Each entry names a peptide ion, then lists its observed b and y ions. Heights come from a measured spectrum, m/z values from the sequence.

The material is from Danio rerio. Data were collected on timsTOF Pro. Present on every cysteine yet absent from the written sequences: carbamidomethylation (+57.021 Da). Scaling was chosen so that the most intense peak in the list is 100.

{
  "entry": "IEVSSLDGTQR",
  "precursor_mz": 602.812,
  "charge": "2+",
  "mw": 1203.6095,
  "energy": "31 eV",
  "peakList": [[303.178, 100, "y2"], [342.202, 80, "b3"], [429.234, 33, "b4"], [461.247, 23, "y4"], [576.274, 37, "y5"], [689.358, 33, "y6"], [776.390, 55, "y7"], [801.399, 50, "b8"], [863.422, 75, "y8"], [962.490, 33, "y9"], [1091.533, 23, "y10"]]
}

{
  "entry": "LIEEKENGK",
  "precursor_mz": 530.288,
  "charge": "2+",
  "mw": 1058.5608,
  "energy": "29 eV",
  "peakList": [[204.134, 8, "y2"], [227.175, 8, "b2"], [318.177, 55, "y3"], [356.218, 39, "b3"], [447.220, 21, "y4"], [485.261, 32, "b4"], [575.315, 66, "y5"], [704.357, 58, "y6"], [742.398, 24, "b6"], [833.400, 100, "y7"], [856.441, 42, "b7"], [913.463, 49, "b8"], [946.484, 40, "y8"]]
}

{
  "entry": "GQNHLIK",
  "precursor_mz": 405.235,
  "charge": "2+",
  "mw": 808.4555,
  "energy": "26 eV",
  "peakList": [[260.197, 51, "y2"], [300.130, 30, "b3"], [373.281, 13, "y3"], [437.189, 80, "b4"], [510.340, 93, "y4"], [550.273, 100, "b5"], [624.383, 46, "y5"], [663.357, 27, "b6"]]
}